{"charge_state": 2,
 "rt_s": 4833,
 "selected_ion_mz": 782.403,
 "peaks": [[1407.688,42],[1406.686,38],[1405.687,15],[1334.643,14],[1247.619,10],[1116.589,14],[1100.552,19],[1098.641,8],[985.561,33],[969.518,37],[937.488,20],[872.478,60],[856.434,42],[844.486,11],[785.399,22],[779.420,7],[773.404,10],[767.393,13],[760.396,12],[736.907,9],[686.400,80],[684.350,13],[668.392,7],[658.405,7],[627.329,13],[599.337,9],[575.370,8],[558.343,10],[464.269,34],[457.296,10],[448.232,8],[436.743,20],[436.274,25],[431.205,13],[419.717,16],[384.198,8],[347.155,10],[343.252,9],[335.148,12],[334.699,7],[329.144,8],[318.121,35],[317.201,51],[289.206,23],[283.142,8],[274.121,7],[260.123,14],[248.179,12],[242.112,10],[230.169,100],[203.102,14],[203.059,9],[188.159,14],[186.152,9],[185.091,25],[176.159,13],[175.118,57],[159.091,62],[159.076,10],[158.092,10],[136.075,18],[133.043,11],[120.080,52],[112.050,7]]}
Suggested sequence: [+229.1629]-SFYGTALFLC[+57.0215]R
Est. probability: 0.90
PTMs: a TMT 6/10/11-plex tag on the N-terminus and carbamidomethylation on C10; Molecular formula: C70[13C]4H111N16[15N]O18S; Monoisotopic mass: 1562.8118 Da; Bond coverage: 10 of 10; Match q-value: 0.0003; Species: Mus musculus; Observed mass: 1562.791 Da
Marked peaks:
120.080,imm(F)
133.043,imm(C(cam))
136.075,imm(Y)
158.092,y1-NH3
159.076,int. GT
175.118,y1
230.169,tag ion
274.121,int. LC[+57.0215]
289.206,a1
317.201,b1
318.121,y2-NH3
335.148,y2
431.205,y3-NH3
436.274,a2
448.232,y3
464.269,b2
599.337,a3
627.329,b3
684.350,b4
767.393,b5-H2O
773.404,precursor-H2O^2+
779.420,y6
785.399,b5
856.434,b6
937.488,y8
969.518,b7
1100.552,y9
1116.589,b8
1247.619,y10

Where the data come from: The sample comes from Mus musculus. Affinity purification of biotin-tagged PI3K p110δ from primary mouse CD4+ T cells, compared with control purifications from BirA-only mice, identifies the p110δ interactome. Purifications from unstimulated and TCR-stimulated cells were compared, and the interactome of naïve CD4+ T cells was compared with that of IL-2-expanded T cell blasts. Three independent experiments were TMT10plex-labelled and pooled. Experimental condition: material: CD4+ T cell blasts; extract: streptavidin affinity purification; mixed: p110δ-AviTag vs control pull-down, unstimulated vs TCR-stimulated. Proteolytic enzyme: trypsin. Spectra were recorded on Q Exactive Plus using HCD fragmentation.